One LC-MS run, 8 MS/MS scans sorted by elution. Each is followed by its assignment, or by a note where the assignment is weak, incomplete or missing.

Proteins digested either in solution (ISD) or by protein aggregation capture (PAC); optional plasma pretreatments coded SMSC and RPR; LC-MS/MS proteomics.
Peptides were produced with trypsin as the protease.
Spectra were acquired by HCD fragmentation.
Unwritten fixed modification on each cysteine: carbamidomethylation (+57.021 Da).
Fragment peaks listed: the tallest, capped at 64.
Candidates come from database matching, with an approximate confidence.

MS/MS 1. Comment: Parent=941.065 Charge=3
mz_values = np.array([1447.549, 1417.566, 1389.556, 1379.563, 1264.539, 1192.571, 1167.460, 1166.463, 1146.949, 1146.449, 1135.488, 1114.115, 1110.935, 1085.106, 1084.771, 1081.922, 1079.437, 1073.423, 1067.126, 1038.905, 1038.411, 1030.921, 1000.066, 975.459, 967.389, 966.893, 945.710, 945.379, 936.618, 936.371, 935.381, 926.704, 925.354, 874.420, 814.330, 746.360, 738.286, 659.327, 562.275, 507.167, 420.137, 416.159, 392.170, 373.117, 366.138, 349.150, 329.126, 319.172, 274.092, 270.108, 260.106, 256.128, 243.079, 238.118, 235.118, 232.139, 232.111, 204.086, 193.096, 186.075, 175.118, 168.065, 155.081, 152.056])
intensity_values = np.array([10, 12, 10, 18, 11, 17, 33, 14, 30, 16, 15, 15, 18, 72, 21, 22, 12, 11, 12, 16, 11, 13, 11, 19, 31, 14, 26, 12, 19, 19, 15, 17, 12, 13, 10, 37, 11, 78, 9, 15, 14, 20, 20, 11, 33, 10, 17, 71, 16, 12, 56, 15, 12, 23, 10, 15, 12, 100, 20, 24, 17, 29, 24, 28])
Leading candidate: GYQAAPHGASCQDVDECTQSPGLCGR
P(correct): 90%
Other candidates: none in contention
Bond coverage: 12 of 25 | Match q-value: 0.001 | Precursor neutral mass: 2820.173 Da
Ion assignments: 175.118 (y1 +R), 232.139 (y2 +G), 392.170 (y3 +C), 562.275 (y5 +GL), 659.327 (y6 +P), 746.360 (y7 +S), 874.420 (y8 +Q), 975.459 (y9 +T), 1135.488 (y10 +C), 1264.539 (y11 +E), 1379.563 (y12 +D), 349.150 (b3 +GYQ), 1038.411 (b19++), 1081.922 (b20++ +S), 1073.423 (b20-NH3++), 193.096 (a2), 935.381 (precursor-NH3+++), 1038.905 (b19++ isotope)

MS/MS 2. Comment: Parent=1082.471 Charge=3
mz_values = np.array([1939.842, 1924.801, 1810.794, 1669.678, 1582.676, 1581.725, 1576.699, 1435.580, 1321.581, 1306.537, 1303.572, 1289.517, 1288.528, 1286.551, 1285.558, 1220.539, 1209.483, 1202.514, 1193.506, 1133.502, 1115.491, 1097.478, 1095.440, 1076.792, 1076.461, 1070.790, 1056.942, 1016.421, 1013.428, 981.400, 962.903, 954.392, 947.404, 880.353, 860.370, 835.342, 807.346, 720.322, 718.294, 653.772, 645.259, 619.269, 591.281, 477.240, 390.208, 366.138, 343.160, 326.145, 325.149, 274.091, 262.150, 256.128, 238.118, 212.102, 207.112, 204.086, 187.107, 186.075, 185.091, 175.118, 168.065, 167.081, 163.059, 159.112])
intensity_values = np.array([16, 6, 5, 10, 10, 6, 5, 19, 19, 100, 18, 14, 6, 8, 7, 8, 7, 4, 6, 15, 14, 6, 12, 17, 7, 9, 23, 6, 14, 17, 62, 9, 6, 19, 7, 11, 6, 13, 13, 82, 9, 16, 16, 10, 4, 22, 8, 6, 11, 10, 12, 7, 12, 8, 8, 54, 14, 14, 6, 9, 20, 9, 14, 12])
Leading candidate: SVANGSQSESSVSTPSASFEPNNTCENSQSR
P(correct): 99%
Other candidates: none in contention
Bond coverage: 19 of 30 | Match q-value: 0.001 | Precursor neutral mass: 3244.391 Da
Ion assignments: 175.118 (y1 +R), 262.150 (y2 +S), 390.208 (y3 +Q), 477.240 (y4 +S), 591.281 (y5 +N), 720.322 (y6 +E), 880.353 (y7 +C), 981.400 (y8 +T), 1095.440 (y9 +N), 1209.483 (y10 +N), 1306.537 (y11 +P), 653.772 (y11++), 1435.580 (y12 +E), 718.294 (y12++), 1669.678 (y14 +SF), 835.342 (y14++), 1924.801 (y17 +PSA), 962.903 (y17++), 1013.428 (y18++ +T), 1056.942 (y19++ +S), 1193.506 (y22++ +SSV), 187.107 (b2 +SV), 860.370 (b9), 947.404 (b10 +S), 1133.502 (b12 +SV), 1220.539 (b13 +S), 1321.581 (b14 +T), 1576.699 (b17 +PSA), 1810.794 (b19 +SF), 1939.842 (b20 +E), 1288.528 (y11-H2O), 1289.517 (y11-NH3), 645.259 (y11-NH3++), 954.392 (y17-NH3++), 1097.478 (y20-H2O++), 1016.421 (b11-H2O), 1115.491 (b12-H2O), 1202.514 (b13-H2O), 1303.572 (b14-H2O), 159.112 (a2), 1076.461 (precursor-H2O+++), 1076.792 (precursor-NH3+++), 167.081 (int PS-H2O), 185.091 (int PS), 212.102 (int PN), 238.118 (int PSA-H2O), 256.128 (int PSA), 326.145 (int PNN), 343.160 (int PSAS), 619.269 (int PSASFE)

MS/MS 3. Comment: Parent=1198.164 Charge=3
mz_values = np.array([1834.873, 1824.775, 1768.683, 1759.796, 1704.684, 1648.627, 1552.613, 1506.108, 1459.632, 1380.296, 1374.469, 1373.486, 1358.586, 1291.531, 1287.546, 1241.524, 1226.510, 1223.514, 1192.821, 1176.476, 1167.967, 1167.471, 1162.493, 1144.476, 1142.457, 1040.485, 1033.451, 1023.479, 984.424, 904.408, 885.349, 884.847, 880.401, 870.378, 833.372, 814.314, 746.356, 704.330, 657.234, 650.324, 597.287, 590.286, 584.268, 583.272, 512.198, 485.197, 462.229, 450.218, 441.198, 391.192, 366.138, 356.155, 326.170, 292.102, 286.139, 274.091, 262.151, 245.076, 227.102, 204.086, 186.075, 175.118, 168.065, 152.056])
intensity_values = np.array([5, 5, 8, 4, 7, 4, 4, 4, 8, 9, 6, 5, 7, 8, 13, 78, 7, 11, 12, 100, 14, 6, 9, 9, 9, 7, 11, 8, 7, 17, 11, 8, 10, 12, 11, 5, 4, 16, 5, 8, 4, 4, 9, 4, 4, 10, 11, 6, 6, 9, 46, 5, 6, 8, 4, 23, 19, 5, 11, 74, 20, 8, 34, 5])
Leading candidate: QEPEVN(deam)GGSGDAVPSGNEVSENM(ox)EEEAENQAESR
P(correct): 90%
Other candidates: none in contention
Bond coverage: 16 of 33 | Precursor neutral mass: 3591.470 Da
Ion assignments: 175.118 (y1 +R), 262.151 (y2 +S), 391.192 (y3 +E), 462.229 (y4 +A), 590.286 (y5 +Q), 704.330 (y6 +N), 833.372 (y7 +E), 904.408 (y8 +A), 1033.451 (y9 +E), 1162.493 (y10 +E), 1291.531 (y11 +E), 1552.613 (y13 +NM(ox)), 1768.683 (y15 +SE), 884.847 (y15++), 1176.476 (y21++), 583.272 (b5), 1142.457 (b12), 1241.524 (b13 +V), 1824.775 (b19), 1144.476 (y10-H2O), 1704.684 (y15-CH4SO), 1167.471 (y21-H2O++), 1167.967 (y21-NH3++), 1223.514 (b13-H2O), 227.102 (int EP), 286.139 (int DAV), 326.170 (int PEV), 356.155 (int PSGN), 441.198 (int PEVN(deam)), 485.197 (int PSGNE), 584.268 (int PSGNEV), 885.349 (y15++ isotope)

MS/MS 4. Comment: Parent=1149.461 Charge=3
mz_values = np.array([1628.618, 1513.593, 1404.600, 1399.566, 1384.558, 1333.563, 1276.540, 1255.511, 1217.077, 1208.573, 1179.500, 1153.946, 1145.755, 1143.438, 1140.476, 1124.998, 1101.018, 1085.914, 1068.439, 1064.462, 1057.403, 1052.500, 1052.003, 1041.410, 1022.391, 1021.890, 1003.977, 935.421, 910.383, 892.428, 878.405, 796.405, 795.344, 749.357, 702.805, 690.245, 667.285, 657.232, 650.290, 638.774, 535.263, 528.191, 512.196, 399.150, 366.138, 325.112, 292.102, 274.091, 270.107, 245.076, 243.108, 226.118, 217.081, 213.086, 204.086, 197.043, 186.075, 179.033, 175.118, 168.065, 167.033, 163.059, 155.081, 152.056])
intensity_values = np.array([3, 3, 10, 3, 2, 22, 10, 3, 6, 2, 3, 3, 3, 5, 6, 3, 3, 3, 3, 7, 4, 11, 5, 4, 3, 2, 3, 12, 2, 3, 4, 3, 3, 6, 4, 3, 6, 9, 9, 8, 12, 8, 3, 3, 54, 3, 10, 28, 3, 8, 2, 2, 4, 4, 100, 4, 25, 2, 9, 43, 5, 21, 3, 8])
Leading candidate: DEYDENKFVDEEDGGDGQAGPDEGEVDSCLR
P(correct): 99%
Other candidates: none in contention
Bond coverage: 19 of 30 | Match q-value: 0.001 | Precursor neutral mass: 3445.361 Da
Ion assignments: 175.118 (y1 +R), 535.263 (y4 +SCL), 650.290 (y5 +D), 749.357 (y6 +V), 878.405 (y7 +E), 935.421 (y8 +G), 1064.462 (y9 +E), 1179.500 (y10 +D), 1276.540 (y11 +P), 638.774 (y11++), 1333.563 (y12 +G), 667.285 (y12++), 1404.600 (y13 +A), 702.805 (y13++), 795.344 (y15++ +GQ), 1153.946 (y22++), 245.076 (b2 +DE), 1041.410 (b8), 1140.476 (b9 +V), 1255.511 (b10 +D), 1384.558 (b11 +E), 1513.593 (b12 +E), 1628.618 (b13 +D), 1021.890 (b18++), 1057.403 (b19++ +A), 1085.914 (b20++ +G), 217.081 (a2), 226.118 (int AGP), 270.107 (int GPD), 399.150 (int GPDE), 528.191 (int PDEGE), 1022.391 (b18++ isotope)

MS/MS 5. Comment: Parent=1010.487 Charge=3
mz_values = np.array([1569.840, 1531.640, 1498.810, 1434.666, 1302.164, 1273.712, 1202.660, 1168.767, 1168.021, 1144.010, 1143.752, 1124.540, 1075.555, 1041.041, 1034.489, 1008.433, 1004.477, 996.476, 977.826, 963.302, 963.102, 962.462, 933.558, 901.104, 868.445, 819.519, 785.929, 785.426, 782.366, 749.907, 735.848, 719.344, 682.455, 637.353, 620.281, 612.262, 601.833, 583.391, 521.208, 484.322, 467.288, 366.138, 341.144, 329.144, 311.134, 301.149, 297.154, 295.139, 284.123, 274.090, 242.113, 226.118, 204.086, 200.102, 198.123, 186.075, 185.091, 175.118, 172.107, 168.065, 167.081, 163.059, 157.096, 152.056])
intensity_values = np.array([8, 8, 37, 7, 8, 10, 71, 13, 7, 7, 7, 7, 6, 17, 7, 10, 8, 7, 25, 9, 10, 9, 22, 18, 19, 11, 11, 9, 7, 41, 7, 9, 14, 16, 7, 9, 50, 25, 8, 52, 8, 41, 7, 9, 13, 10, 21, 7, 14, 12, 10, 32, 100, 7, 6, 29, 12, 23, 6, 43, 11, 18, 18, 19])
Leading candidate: SGPSPGEGIS(ph)PQSAQAPQAPGDNHVVPVLR
P(correct): 98%
Other candidates: none in contention
Bond coverage: 16 of 29 | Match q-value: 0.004 | Precursor neutral mass: 3028.439 Da
Ion assignments: 175.118 (y1 +R), 484.322 (y4 +PVL), 583.391 (y5 +V), 682.455 (y6 +V), 819.519 (y7 +H), 933.558 (y8 +N), 467.288 (y8++), 1202.660 (y11 +PGD), 601.833 (y11++), 637.353 (y12++ +A), 1498.810 (y14 +PQ), 749.907 (y14++), 1569.840 (y15 +A), 785.426 (y15++), 1041.041 (y20++), 1124.540 (y21++ +S(ph)), 962.462 (y28+++), 242.113 (b3 +SGP), 329.144 (b4 +S), 612.262 (b7 +PGE), 782.366 (b9 +GI), 1531.640 (b16), 1075.555 (y21-H3PO4++), 1302.164 (y26-H3PO4++), 311.134 (b4-H2O), 301.149 (a4), 977.826 (precursor-H3PO4+++), 1004.477 (precursor-H2O+++), 157.096 (int PS-CO), 167.081 (int PS-H2O), 172.107 (int AQ-CO), 185.091 (int PS), 198.123 (int PQ-CO), 200.102 (int AQ), 226.118 (int PQ), 284.123 (int PGE), 297.154 (int QAP), 341.144 (int PGEG), 521.208 (int PGDNH), 620.281 (int PGDNHV), 785.929 (y15++ isotope)

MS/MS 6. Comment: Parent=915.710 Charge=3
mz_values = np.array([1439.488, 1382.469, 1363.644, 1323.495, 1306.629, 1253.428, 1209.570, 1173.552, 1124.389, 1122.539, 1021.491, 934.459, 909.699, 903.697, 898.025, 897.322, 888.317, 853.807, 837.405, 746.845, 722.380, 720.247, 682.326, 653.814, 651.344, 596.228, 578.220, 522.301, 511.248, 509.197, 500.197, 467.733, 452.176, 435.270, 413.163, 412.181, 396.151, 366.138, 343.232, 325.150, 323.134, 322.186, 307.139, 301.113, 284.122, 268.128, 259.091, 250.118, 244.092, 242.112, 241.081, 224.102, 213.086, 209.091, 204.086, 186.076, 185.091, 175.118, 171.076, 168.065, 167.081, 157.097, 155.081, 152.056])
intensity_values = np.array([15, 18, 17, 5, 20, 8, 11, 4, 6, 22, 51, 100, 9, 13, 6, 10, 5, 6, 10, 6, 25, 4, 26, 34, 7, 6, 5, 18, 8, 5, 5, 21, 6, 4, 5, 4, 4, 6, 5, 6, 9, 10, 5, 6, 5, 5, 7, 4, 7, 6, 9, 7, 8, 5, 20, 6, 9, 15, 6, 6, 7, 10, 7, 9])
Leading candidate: QPNEGSSS(ph)QEEEGPSTSPDAESLFR
P(correct): 50%
Other candidates: QPNEGSS(ph)SQEEEGPSTSPDAESLFR (45%)
Positional isomers that this scan does not fully resolve.
Precursor neutral mass: 2744.108 Da
Ion assignments for the leading candidate: 175.118 (y1 +R), 322.186 (y2 +F), 435.270 (y3 +L), 522.301 (y4 +S), 651.344 (y5 +E), 722.380 (y6 +A), 837.405 (y7 +D), 934.459 (y8 +P), 467.733 (y8++), 1021.491 (y9 +S), 511.248 (y9++), 1122.539 (y10 +T), 1209.570 (y11 +S), 1306.629 (y12 +P), 653.814 (y12++), 1363.644 (y13 +G), 682.326 (y13++), 746.845 (y14++ +E), 1124.389 (b10), 1253.428 (b11 +E), 1382.469 (b12 +E), 1439.488 (b13 +G), 209.091 (b2-NH3), 323.134 (b3-NH3), 452.176 (b4-NH3), 509.197 (b5-NH3), 596.228 (b6-NH3), 909.699 (precursor-H2O+++), 155.081 (int GP), 157.097 (int PS-CO), 167.081 (int PS-H2O), 185.091 (int PS), 213.086 (int PD), 224.102 (int GPS-H2O), 241.081 (int EE-H2O), 242.112 (int GPS), 244.092 (int NE), 259.091 (int EE), 284.122 (int EGP), 301.113 (int NEG), 413.163 (int EEGP), 500.197 (int PDAES)

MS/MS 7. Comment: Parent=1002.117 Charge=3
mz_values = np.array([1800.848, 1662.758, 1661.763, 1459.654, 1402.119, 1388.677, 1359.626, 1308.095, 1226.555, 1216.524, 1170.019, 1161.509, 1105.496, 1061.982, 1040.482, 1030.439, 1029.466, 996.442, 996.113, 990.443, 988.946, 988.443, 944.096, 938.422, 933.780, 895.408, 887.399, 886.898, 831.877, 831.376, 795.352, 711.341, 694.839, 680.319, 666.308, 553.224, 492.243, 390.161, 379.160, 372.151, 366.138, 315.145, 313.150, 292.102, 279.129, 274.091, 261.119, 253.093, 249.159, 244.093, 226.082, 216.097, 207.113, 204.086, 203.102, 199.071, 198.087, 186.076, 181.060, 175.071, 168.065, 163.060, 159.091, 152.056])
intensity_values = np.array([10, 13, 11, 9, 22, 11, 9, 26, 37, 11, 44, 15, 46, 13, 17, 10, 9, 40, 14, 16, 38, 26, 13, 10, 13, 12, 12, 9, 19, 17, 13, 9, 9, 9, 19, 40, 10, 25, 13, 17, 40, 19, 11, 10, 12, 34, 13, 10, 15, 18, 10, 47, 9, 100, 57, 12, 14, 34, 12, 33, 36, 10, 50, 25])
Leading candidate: SSSQYIESFWQSSQSQNFTAHDKQPS
P(correct): 90%
Other candidates: none in contention
Bond coverage: 12 of 25 | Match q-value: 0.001 | Precursor neutral mass: 3003.329 Da
Ion assignments: 203.102 (y2 +PS), 711.341 (y6), 1359.626 (y12), 680.319 (y12++), 1661.763 (y15 +SSQ), 831.376 (y15++), 895.408 (y16++ +Q), 988.443 (y17++ +W), 1061.982 (y18++ +F), 1105.496 (y19++ +S), 1170.019 (y20++ +E), 1226.555 (y21++ +I), 1308.095 (y22++ +Y), 944.096 (y24+++ +SQ), 175.071 (b2 +SS), 390.161 (b4 +SQ), 553.224 (b5 +Y), 666.308 (b6 +I), 795.352 (b7 +E), 313.150 (y3-H2O), 279.129 (y5-NH3++), 886.898 (y16-NH3++), 1161.509 (y20-NH3++), 244.093 (b3-H2O), 372.151 (b4-H2O), 996.113 (precursor-H2O+++), 996.442 (precursor-NH3+++), 198.087 (int SQ-H2O), 216.097 (int SQ), 253.093 (int HD), 315.145 (int WQ), 379.160 (int SQY), 492.243 (int SQYI), 159.091 (immonium W), 831.877 (y15++ isotope), 887.399 (y16-NH3++ isotope), 988.946 (y17++ isotope), 1662.758 (y15 isotope)

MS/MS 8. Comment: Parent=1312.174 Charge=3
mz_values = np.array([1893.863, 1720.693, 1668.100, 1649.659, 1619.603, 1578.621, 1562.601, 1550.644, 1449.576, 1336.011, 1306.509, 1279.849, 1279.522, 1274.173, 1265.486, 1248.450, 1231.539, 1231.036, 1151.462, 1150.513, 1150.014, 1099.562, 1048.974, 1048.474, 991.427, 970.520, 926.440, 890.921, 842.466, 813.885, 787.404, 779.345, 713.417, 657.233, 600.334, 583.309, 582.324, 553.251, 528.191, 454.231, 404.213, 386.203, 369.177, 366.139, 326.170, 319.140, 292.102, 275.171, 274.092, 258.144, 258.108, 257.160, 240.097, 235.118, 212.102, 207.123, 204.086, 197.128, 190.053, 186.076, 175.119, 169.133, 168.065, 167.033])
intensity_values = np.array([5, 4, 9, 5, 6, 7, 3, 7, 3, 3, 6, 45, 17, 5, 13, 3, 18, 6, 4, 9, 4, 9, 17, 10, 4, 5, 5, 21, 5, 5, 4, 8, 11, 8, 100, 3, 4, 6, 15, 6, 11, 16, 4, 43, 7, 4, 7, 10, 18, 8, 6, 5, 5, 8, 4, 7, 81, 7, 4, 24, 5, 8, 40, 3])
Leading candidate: NGFPHPEPDCNPSEAAS(ph)EES(ph)NS(ph)EIEQEIPVEQK
P(correct): 80%
Other candidates: none in contention
Precursor neutral mass: 3933.500 Da
Ion assignments: 275.171 (y2 +QK), 404.213 (y3 +E), 600.334 (y5 +PV), 713.417 (y6 +I), 842.466 (y7 +E), 970.520 (y8 +Q), 1099.562 (y9 +E), 319.140 (b3 +NGF), 553.251 (b5 +PH), 779.345 (b7 +PE), 991.427 (b9 +PD), 1151.462 (b10 +C), 1265.486 (b11 +N), 1449.576 (b13 +PS), 1578.621 (b14 +E), 1649.659 (b15 +A), 1720.693 (b16 +A), 1668.100 (b28++), 257.160 (y2-H2O), 258.144 (y2-NH3), 386.203 (y3-H2O), 582.324 (y5-H2O), 583.309 (y5-NH3), 1279.522 (precursor-H3PO4+++), 1306.509 (precursor-NH3+++), 326.170 (int PVE), 454.231 (int PVEQ), 1279.849 (precursor-H3PO4+++ isotope)